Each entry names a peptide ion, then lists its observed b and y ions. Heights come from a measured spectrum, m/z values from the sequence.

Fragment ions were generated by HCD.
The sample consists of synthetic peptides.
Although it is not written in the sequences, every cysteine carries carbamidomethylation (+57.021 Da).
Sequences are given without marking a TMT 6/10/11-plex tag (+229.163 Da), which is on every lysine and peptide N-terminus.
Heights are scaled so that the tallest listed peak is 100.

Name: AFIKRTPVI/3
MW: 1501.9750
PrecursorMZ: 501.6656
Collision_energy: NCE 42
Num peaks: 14
132.102 13 y1
231.170 15 y2
301.207 41 b1
328.223 18 y3
429.271 4 y4
448.276 100 b2
459.812 92 b4++
471.819 2 y6++
528.361 7 y7++
537.863 7 b5++
561.360 21 b3
585.372 8 y5
601.895 14 y8++
942.630 3 y6

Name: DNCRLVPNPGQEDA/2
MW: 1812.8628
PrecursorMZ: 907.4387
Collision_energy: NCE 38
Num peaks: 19
205.082 19 y2
334.124 9 y3
345.197 83 b1
459.240 27 b2
542.792 16 b7++
599.814 99 b8++
616.257 100 y6
619.271 23 b3
648.340 27 b9++
676.851 56 b10++
740.880 29 b11++
775.372 55 b4
805.401 18 b12++
827.353 16 y8
862.915 35 b13++
888.456 35 b5
987.524 34 b6
1198.620 65 b8
1469.680 21 y13

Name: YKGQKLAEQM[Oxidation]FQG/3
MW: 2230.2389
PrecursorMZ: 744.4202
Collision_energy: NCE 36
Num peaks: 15
204.098 26 y2
351.166 11 y3
375.749 6 b2++
393.234 11 b1
404.260 2 b3++
468.289 6 b4++
646.918 34 b5++
703.460 28 b6++
738.979 32 b7++
750.491 4 b2
803.500 79 b8++
867.529 100 b9++
935.571 4 b4
941.047 21 b10++
1014.581 4 b11++

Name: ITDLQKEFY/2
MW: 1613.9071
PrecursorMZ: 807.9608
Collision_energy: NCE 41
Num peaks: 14
182.081 1 y1
343.254 31 b1
444.302 13 b2
559.329 100 b3
579.368 7 b6++
643.890 11 b7++
672.413 24 b4
717.424 2 b8++
800.472 25 b5
815.450 21 y4
943.509 7 y5
1056.593 12 y6
1171.620 3 y7
1272.667 8 y8

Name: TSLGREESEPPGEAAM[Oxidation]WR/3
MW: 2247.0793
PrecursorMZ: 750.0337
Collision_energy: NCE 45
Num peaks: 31
175.119 100 y1
331.218 32 b1
361.198 40 y2
372.732 23 b5++
418.250 44 b2
437.253 10 b6++
467.216 1 y8++
501.775 26 b7++
508.234 1 y3
515.742 1 y9++
531.334 31 b3
545.291 18 b8++
588.355 35 b4
609.812 82 b9++
650.308 5 y5
658.338 50 b10++
706.865 8 b11++
735.375 35 b12++
744.457 3 b5
799.897 56 b13++
835.415 21 b14++
870.934 5 b15++
873.499 4 b6
933.425 8 y8
1002.542 6 b7
1030.477 4 y9
1037.491 5 b17++
1089.574 6 b8
1218.616 27 b9
1315.669 3 b10
1469.743 3 b12

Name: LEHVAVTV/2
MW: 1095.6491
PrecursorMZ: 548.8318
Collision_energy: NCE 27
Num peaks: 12
219.134 17 y2
318.202 4 y3
354.716 26 b4++
389.239 1 y4
390.234 100 b5++
439.768 65 b6++
472.297 2 b2
490.292 29 b7++
609.356 13 b3
708.424 9 b4
779.461 11 b5
878.530 8 b6

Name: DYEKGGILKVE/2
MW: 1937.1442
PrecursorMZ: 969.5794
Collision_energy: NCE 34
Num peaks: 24
148.060 2 y1
345.197 39 b1
508.260 9 b2
554.806 7 b6++
604.387 30 y3
611.348 7 b7++
637.303 23 b3
651.431 25 y8++
667.890 7 b8++
715.953 6 y9++
717.471 23 y4
797.484 76 y10++
830.555 4 y5
846.519 100 b9++
887.576 10 y6
896.053 47 b10++
944.598 23 y7
994.561 18 b4
1051.582 12 b5
1108.604 19 b6
1221.688 22 b7
1301.856 7 y8
1334.772 17 b8
1593.962 6 y10

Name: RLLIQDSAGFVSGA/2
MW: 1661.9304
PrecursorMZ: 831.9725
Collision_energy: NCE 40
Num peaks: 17
147.076 14 y2
234.108 12 y3
386.271 11 b1
499.355 3 b2
528.324 40 b7++
563.843 35 b8++
592.353 100 b9++
612.439 9 b3
665.888 16 b10++
715.422 3 b11++
725.523 7 b4
853.582 6 b5
968.609 30 b6
1055.641 6 b7
1126.678 6 b8
1183.700 39 b9
1330.768 8 b10

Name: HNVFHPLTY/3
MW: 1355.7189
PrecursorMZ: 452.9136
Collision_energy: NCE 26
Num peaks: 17
182.081 45 y1
184.118 4 b1++
241.140 14 b2++
283.129 30 y2
290.674 11 b3++
364.208 4 b4++
367.229 13 b1
432.738 100 b5++
481.272 36 b2
493.266 9 y4
537.806 33 b7++
580.340 20 b3
588.330 14 b8++
727.409 55 b4
777.393 5 y6
864.468 33 b5
876.461 1 y7

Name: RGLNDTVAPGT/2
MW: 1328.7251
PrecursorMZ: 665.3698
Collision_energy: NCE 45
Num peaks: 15
120.066 2 y1
177.087 4 y2
274.140 38 y3
345.177 3 y4
386.271 10 b1
393.227 100 b5++
443.751 21 b6++
444.245 12 y5
493.285 6 b7++
556.377 2 b3
670.420 7 b4
785.447 56 b5
886.494 15 b6
985.563 8 b7
1056.600 2 b8

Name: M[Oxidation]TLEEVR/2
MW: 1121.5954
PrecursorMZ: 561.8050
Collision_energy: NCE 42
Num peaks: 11
175.119 61 y1
274.187 100 y2
377.206 3 b1
403.230 13 y3
478.253 3 b2
532.273 2 y4
591.337 3 b3
645.357 29 y5
720.380 3 b4
746.404 11 y6
849.423 3 b5